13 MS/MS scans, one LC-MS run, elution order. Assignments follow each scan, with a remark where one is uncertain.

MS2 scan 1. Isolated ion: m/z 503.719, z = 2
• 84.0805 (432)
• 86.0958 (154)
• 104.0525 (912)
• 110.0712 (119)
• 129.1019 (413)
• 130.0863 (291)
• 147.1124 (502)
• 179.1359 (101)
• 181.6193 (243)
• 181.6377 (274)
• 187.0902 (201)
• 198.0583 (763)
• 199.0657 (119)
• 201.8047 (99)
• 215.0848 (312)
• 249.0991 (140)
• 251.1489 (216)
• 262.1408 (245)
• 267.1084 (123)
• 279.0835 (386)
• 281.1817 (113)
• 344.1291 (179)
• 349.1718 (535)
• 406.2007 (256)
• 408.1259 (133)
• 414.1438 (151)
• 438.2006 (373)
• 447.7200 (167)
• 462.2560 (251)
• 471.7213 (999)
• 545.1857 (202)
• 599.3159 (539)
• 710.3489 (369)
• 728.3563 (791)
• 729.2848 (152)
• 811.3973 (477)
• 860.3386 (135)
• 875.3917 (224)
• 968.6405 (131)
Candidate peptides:
1. MM(ox)EHLSDK (0.98)
Stretches of unproven order: none
Fragment ions: y1 = 147.1124, y2 = 262.1408, y3 = 349.1718, y4 = 462.2560, y5 = 599.3159, y6 = 728.3563, y7 = 875.3917, y7^2 = 438.2006, b2 = 279.0835, b3 = 408.1259, b4 = 545.1857, y1-H2O = 129.1019, y1-NH3 = 130.0863, y6-H2O = 710.3489, y7-CH4SO = 811.3973, y7-CH4SO^2 = 406.2007, b2-CH4SO = 215.0848, b3-CH4SO = 344.1291, parent-CH4SO^2 = 471.7213, int(EH-H2O) = 249.0991, int(HL) = 251.1489, int(EH) = 267.1084, int(M(ox)EH) = 414.1438, K-NH3 immonium = 84.0805, L/I immonium = 86.0958, M immonium = 104.0525, H immonium = 110.0712

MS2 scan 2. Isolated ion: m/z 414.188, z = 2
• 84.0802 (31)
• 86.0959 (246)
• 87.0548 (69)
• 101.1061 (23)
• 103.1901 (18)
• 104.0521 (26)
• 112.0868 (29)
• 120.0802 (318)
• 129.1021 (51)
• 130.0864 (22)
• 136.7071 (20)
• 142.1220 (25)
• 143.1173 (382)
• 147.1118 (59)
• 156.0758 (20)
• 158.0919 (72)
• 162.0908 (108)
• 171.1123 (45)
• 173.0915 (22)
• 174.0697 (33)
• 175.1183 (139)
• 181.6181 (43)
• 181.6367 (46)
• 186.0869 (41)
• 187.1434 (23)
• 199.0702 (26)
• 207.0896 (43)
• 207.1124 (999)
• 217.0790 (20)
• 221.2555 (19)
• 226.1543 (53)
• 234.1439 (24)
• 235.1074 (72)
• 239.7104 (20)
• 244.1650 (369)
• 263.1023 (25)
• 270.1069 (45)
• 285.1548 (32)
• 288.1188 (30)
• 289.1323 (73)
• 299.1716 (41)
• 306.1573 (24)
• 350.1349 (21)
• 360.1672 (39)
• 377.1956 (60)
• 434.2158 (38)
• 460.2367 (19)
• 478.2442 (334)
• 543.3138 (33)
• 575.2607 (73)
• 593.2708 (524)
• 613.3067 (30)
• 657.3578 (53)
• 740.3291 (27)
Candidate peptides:
1. SFDTAMR (0.99)
Stretches of unproven order: S1-F2
Fragment ions: y1 = 175.1183, y2 = 306.1573, y3 = 377.1956, y4 = 478.2442, y5 = 593.2708, b2 = 235.1074, b3 = 350.1349, y1-NH3 = 158.0919, y2-NH3 = 289.1323, y3-NH3 = 360.1672, y4-H2O = 460.2367, y5-H2O = 575.2607, a2 = 207.1124, int(TA) = 173.0915, int(FD) = 263.1023, int(DTA-H2O) = 270.1069, int(DTA) = 288.1188, M immonium = 104.0521, R-NH3 immonium = 112.0868, F immonium = 120.0802

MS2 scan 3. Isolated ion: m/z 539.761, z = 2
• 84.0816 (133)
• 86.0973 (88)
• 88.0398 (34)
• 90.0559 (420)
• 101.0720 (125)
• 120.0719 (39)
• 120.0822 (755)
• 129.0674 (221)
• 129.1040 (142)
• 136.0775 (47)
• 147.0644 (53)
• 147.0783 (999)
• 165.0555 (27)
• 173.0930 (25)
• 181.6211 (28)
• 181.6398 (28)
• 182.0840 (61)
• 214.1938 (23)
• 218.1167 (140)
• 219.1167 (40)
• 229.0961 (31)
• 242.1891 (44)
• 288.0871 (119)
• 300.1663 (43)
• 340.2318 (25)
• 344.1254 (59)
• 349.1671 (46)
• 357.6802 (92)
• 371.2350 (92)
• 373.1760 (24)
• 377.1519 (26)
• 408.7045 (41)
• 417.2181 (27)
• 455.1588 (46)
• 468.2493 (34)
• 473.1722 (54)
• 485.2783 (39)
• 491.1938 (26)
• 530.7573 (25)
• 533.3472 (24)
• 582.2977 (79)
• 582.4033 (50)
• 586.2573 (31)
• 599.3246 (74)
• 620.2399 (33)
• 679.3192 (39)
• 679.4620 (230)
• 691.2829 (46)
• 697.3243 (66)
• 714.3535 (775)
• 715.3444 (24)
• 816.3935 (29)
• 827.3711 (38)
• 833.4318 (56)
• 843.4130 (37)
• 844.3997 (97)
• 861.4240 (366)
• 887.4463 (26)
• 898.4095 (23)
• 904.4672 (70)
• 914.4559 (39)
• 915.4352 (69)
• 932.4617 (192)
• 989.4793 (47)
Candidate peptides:
1. KLENNDFAGA (0.99)
Stretches of unproven order: K1-L2
Fragment ions: y1 = 90.0559, y2 = 147.0783, y3 = 218.1167, b2 = 242.1891, b3 = 371.2350, b4 = 485.2783, b5 = 599.3246, b5^2 = 300.1663, b6 = 714.3535, b6^2 = 357.6802, b7 = 861.4240, b8 = 932.4617, b9 = 989.4793, y2-H2O = 129.0674, y7-NH3 = 691.2829, b4-NH3 = 468.2493, b5-NH3 = 582.2977, b6-NH3 = 697.3243, b6-NH3^2 = 349.1671, b7-H2O = 843.4130, b7-NH3 = 844.3997, b8-H2O = 914.4559, b8-NH3 = 915.4352, a2 = 214.1938, a7 = 833.4318, a8 = 904.4672, int(FA) = 219.1167, int(NN) = 229.0961, int(NND) = 344.1254, int(NDF) = 377.1519, int(ENND) = 473.1722, int(NNDF) = 491.1938, K-NH3 immonium = 84.0816, L/I immonium = 86.0973, D immonium = 88.0398, F immonium = 120.0822

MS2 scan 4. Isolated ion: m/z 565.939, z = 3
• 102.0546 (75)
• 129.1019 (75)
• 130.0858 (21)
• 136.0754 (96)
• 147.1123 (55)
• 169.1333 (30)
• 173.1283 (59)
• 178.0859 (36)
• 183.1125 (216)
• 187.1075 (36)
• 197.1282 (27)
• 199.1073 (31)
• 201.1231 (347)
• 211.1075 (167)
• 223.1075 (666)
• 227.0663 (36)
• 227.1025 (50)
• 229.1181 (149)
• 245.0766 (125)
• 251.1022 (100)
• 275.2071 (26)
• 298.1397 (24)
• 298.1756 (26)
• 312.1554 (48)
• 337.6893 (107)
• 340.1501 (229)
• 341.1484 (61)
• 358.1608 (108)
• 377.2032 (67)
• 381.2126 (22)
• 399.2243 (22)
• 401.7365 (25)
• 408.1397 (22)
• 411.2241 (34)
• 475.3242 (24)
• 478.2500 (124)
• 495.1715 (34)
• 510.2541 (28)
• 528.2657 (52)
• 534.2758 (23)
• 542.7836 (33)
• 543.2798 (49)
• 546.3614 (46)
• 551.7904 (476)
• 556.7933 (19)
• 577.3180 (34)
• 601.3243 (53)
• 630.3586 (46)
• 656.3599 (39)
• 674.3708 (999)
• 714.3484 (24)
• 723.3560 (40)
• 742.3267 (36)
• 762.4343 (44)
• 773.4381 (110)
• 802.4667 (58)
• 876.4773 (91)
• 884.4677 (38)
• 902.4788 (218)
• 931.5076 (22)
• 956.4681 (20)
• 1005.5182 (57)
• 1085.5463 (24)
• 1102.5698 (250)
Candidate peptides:
1. SYEDVPENSEASLKK (0.99)
Stretches of unproven order: S1-Y2, E3-D4, S9-E10, S12-L13
Fragment ions: y1 = 147.1123, y2 = 275.2071, y4 = 475.3242, y5 = 546.3614, y7 = 762.4343, y8 = 876.4773, y9 = 1005.5182, y10 = 1102.5698, y10^2 = 551.7904, y11^2 = 601.3243, y13^2 = 723.3560, b2 = 251.1022, b4 = 495.1715, y1-H2O = 129.1019, y1-NH3 = 130.0858, y10-NH3 = 1085.5463, y10-H2O^2 = 542.7836, y10-NH3^2 = 543.2798, y13-H2O^2 = 714.3484, a2 = 223.1075, int(DVP) = 312.1554, int(YED) = 408.1397, E immonium = 102.0546, Y immonium = 136.0754

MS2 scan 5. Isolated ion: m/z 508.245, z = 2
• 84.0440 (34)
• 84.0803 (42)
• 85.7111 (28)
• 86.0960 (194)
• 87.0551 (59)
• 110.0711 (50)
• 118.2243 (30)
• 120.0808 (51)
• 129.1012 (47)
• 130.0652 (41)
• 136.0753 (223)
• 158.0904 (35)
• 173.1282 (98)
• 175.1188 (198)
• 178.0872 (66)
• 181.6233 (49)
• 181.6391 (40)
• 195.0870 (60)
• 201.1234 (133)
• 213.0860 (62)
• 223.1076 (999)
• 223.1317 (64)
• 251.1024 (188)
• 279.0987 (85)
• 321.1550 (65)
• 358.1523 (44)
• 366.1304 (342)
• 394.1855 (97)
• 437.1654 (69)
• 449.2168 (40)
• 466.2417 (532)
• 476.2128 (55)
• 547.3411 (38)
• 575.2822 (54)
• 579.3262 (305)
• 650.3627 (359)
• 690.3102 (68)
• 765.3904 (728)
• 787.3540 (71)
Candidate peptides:
1. SYDAIGAYR (0.99)
Stretches of unproven order: S1-Y2, G6-Y8
Fragment ions: y1 = 175.1188, y4 = 466.2417, y5 = 579.3262, y6 = 650.3627, y7 = 765.3904, b2 = 251.1024, b3 = 366.1304, b4 = 437.1654, y1-NH3 = 158.0904, y2-NH3 = 321.1550, y4-NH3 = 449.2168, a2 = 223.1076, int(YD) = 279.0987, L/I immonium = 86.0960, Y immonium = 136.0753

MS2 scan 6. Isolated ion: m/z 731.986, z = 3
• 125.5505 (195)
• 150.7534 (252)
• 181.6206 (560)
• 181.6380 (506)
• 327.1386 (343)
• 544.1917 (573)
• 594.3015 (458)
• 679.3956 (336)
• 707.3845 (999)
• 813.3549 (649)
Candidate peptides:
1. AHGTAVGLPSEDDMGNSEVGHN (0.60)
Fragment ions: y3 = 327.1386, y8 = 813.3549, b7 = 594.3015, b8 = 707.3845, int(PSEDD) = 544.1917

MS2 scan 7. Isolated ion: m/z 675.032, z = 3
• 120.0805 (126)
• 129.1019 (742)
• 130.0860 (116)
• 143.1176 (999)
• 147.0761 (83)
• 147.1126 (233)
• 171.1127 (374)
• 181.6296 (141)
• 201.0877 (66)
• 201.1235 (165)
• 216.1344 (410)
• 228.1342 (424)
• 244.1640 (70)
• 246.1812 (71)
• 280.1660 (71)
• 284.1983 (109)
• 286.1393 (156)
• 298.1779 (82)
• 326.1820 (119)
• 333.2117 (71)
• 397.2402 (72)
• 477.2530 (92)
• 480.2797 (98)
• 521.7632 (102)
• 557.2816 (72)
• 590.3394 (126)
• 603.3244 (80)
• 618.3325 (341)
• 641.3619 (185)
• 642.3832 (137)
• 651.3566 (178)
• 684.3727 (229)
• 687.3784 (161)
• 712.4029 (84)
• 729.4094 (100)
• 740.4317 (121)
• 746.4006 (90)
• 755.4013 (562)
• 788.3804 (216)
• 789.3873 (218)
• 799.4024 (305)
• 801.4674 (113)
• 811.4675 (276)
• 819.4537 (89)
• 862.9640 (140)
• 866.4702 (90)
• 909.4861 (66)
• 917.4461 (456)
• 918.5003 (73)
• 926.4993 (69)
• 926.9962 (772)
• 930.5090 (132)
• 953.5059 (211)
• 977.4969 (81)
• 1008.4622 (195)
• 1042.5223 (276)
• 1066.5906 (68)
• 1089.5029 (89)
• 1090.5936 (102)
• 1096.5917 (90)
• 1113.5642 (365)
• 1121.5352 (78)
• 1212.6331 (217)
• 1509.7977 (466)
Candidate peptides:
1. AVGASKPTVVADKDGFFSVK (0.99)
Stretches of unproven order: P7-T8, G15-F16
Fragment ions: y1 = 147.1126, y2 = 246.1812, y3 = 333.2117, y4 = 480.2797, y6 = 684.3727, y7 = 799.4024, y9 = 1042.5223, y9^2 = 521.7632, y10 = 1113.5642, y10^2 = 557.2816, y11 = 1212.6331, y14 = 1509.7977, y14^2 = 755.4013, y15^2 = 819.4537, y16^2 = 862.9640, y18^2 = 926.9962, y18^3 = 618.3325, y19^3 = 651.3566, b2 = 171.1127, b3 = 228.1342, b8 = 712.4029, b9 = 811.4675, b12 = 1096.5917, y1-H2O = 129.1019, y1-NH3 = 130.0860, y8-H2O = 909.4861, y14-H2O^2 = 746.4006, a2 = 143.1176, int(TV) = 201.1235, int(SK) = 216.1344, int(PTV-H2O) = 280.1660, int(VAD) = 286.1393, int(PTV) = 298.1779, F immonium = 120.0805

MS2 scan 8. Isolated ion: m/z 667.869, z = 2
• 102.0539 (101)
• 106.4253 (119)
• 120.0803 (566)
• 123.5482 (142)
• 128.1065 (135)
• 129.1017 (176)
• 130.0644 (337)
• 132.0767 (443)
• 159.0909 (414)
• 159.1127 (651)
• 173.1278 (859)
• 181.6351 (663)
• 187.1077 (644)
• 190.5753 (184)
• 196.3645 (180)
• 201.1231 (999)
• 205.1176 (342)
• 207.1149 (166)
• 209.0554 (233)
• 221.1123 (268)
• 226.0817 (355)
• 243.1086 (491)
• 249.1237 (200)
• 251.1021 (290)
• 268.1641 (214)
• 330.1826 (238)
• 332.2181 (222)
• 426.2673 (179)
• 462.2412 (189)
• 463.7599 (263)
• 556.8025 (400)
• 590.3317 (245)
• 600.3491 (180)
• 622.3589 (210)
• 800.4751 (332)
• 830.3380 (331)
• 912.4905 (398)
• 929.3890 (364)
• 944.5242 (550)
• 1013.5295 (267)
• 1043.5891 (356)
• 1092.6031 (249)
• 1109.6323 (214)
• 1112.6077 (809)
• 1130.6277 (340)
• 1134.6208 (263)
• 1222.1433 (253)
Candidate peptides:
1. VTFNKPIGSVSVS (0.99)
Stretches of unproven order: V1-T2, F3-N4, P6-I7, G8-S9, V12-S13
Fragment ions: y2 = 205.1176, y11 = 1134.6208, b2 = 201.1231, b4 = 462.2412, b5 = 590.3317, b7 = 800.4751, b9 = 944.5242, b10 = 1043.5891, b11 = 1130.6277, y2-H2O = 187.1077, b3-H2O = 330.1826, b9-H2O^2 = 463.7599, b11-H2O = 1112.6077, b11-H2O^2 = 556.8025, a2 = 173.1278, int(TF) = 249.1237, F immonium = 120.0803

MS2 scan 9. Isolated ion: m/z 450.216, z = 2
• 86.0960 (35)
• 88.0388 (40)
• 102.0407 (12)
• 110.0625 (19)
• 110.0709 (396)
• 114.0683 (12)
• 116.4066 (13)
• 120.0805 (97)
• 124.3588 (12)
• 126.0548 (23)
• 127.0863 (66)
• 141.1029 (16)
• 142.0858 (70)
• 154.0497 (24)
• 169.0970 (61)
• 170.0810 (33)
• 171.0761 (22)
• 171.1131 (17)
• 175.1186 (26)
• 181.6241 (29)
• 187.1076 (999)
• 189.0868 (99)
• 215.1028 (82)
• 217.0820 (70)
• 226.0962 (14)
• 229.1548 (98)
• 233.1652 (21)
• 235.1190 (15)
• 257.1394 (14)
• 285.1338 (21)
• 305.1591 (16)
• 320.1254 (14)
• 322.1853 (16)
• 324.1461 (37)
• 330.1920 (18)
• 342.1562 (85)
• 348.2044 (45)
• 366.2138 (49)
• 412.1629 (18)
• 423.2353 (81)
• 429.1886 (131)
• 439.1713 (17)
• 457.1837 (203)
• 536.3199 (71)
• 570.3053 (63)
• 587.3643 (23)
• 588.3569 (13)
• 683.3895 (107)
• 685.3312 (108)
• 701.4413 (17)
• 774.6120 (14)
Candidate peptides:
1. DVDGFHPL (0.40)
Fragment ions: y2 = 229.1548, y3 = 366.2138, y5 = 570.3053, y6 = 685.3312, b2 = 215.1028, y3-H2O = 348.2044, a1 = 88.0388, a2 = 187.1076, int(HP) = 235.1190, int(FH-CO) = 257.1394, int(FH) = 285.1338, int(DGF) = 320.1254, int(GFH) = 342.1562, int(DGFH) = 457.1837, L/I immonium = 86.0960, H immonium = 110.0709, F immonium = 120.0805

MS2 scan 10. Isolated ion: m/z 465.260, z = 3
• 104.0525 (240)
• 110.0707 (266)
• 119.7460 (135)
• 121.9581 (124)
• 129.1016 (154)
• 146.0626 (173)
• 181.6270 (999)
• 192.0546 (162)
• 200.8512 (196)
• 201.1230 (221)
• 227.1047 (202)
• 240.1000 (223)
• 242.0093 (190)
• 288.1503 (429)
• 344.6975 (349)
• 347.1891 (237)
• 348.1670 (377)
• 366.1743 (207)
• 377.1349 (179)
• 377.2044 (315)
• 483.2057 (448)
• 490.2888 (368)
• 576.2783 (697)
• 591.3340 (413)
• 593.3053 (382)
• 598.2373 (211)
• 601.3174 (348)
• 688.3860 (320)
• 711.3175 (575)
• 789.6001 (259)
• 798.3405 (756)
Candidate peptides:
1. QVHIDLPTLTEK (0.90)
Stretches of unproven order: Q1-D5, T10-K12
Fragment ions: y3 = 377.2044, y4 = 490.2888, y5 = 591.3340, y6 = 688.3860, y6^2 = 344.6975, b5 = 593.3053, y1-H2O = 129.1016, b3-H2O = 347.1891, b3-NH3 = 348.1670, b5-NH3 = 576.2783, b5-H2O^2 = 288.1503, H immonium = 110.0707

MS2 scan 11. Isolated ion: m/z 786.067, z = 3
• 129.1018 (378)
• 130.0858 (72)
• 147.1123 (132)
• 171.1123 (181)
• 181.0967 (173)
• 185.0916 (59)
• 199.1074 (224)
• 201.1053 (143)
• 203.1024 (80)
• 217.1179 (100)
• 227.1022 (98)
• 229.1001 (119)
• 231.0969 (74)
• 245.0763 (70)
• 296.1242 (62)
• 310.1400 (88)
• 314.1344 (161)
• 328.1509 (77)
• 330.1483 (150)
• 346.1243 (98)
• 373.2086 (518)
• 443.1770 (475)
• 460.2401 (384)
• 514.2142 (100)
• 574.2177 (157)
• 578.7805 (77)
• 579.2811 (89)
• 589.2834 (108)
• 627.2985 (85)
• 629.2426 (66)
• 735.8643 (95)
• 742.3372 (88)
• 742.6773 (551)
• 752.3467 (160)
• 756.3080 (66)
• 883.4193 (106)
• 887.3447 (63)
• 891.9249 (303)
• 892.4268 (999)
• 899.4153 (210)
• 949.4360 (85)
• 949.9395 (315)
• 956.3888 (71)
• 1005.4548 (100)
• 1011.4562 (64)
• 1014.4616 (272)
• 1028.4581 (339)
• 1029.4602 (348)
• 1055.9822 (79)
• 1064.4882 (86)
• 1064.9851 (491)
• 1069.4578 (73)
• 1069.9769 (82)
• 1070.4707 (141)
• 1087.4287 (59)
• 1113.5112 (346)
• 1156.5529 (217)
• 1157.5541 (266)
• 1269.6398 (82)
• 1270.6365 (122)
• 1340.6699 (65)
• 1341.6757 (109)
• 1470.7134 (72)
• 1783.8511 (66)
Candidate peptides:
1. RIQDGVVDEANEPGITPGPFGGK via the M+3 peak (0.50)
Fragment ions: y1 = 147.1123, y13 = 1270.6365, y14 = 1341.6757, y15 = 1470.7134, y15^2 = 735.8643, y1-H2O = 129.1018, y1-NH3 = 130.0858

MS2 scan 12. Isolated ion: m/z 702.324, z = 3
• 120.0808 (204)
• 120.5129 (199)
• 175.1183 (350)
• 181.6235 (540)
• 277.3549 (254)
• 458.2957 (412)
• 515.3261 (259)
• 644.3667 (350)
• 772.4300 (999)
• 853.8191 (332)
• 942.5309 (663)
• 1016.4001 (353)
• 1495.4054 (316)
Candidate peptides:
1. DDVHESFDAM(ox)GLQENLLR (0.90)
Stretches of unproven order: D1-A9, G11-L12, N15-L17
Fragment ions: y1 = 175.1183, y4 = 515.3261, y5 = 644.3667, y6 = 772.4300, y8 = 942.5309, b9 = 1016.4001, F immonium = 120.0808

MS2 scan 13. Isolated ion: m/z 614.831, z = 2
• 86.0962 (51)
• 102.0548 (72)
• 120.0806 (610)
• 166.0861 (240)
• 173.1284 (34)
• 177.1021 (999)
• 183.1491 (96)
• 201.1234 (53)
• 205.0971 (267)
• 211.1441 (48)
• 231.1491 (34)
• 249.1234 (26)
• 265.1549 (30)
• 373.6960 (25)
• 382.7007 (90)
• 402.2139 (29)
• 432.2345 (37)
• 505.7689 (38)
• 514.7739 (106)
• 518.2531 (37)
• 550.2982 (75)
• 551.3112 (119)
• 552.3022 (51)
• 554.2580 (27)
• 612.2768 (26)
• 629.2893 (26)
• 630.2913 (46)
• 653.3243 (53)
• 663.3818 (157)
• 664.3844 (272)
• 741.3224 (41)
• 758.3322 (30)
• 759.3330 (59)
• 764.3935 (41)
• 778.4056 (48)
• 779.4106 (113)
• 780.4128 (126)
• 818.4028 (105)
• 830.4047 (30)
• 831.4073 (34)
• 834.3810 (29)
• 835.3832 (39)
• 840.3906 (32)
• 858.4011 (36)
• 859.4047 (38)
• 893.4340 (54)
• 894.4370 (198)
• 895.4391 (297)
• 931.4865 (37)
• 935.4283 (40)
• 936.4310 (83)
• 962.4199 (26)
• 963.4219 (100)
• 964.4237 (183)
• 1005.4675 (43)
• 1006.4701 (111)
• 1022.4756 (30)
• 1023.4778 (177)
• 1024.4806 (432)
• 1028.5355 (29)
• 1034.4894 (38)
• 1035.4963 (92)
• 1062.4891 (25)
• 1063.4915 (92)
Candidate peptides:
1. LSPLTDVTHVF (0.80)
Fragment ions: y1 = 166.0861, y2 = 265.1549, y3 = 402.2139, y7 = 818.4028, y8 = 931.4865, y9 = 1028.5355, y9^2 = 514.7739, b2 = 201.1234, y9-H2O^2 = 505.7689, a2 = 173.1284, L/I immonium = 86.0962, F immonium = 120.0806

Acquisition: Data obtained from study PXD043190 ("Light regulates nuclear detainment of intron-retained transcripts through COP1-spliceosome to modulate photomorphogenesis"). Source species: Arabidopsis thaliana. Conditions of this sample: genotype: DCS2 overexpression (YFP tag); treatment: immunoprecipitation bait DCS2 (YFP tag). Proteolysis was carried out with trypsin. Fragment spectra were generated by HCD and measured on Orbitrap Fusion.